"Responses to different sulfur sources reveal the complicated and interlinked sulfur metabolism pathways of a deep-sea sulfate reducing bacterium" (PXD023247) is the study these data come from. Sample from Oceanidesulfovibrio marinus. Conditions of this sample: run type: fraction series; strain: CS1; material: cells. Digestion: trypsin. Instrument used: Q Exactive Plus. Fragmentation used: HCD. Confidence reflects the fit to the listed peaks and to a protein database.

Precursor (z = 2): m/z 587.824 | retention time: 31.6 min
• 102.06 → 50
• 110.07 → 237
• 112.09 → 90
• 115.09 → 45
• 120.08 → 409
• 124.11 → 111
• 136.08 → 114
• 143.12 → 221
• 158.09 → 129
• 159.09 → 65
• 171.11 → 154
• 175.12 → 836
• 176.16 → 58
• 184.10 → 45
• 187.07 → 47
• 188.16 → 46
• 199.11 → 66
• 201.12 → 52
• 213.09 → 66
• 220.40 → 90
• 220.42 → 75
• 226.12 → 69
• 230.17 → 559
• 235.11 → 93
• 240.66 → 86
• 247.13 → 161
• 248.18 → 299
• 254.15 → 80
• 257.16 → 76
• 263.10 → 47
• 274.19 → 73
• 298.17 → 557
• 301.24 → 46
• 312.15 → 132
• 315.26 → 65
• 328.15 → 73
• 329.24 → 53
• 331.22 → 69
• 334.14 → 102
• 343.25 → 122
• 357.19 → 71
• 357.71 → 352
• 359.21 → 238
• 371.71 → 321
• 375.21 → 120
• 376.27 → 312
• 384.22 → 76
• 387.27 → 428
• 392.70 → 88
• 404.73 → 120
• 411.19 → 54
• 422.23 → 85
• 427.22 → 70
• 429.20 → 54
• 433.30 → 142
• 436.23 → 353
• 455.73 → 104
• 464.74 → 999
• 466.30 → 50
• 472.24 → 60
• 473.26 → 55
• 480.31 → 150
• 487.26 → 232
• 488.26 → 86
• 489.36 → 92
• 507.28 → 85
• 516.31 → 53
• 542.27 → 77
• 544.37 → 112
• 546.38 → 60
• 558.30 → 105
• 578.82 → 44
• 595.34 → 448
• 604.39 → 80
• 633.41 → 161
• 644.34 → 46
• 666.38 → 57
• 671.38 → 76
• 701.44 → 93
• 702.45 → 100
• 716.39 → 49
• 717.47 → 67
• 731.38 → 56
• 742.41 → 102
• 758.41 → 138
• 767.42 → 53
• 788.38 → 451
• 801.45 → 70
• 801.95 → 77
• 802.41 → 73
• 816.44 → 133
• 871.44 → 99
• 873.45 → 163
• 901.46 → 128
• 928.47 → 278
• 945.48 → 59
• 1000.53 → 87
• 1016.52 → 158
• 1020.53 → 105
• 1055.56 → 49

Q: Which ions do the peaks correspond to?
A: 175.12 y1, 274.19 y2, 387.27 y3, 816.44 y7, 359.21 b1, 788.38 b5, 901.46 b6, 1000.53 b7, 158.09 y1-NH3, 257.16 y2-NH3, 331.22 a1, 578.82 precursor-H2O++, 102.06 immonium E, 112.09 immonium R-NH3, 159.09 immonium W, 230.17 cleaved tag

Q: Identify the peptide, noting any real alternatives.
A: (tmt)-EWGADIVR
Confidence: 95%
Competing matches: nothing close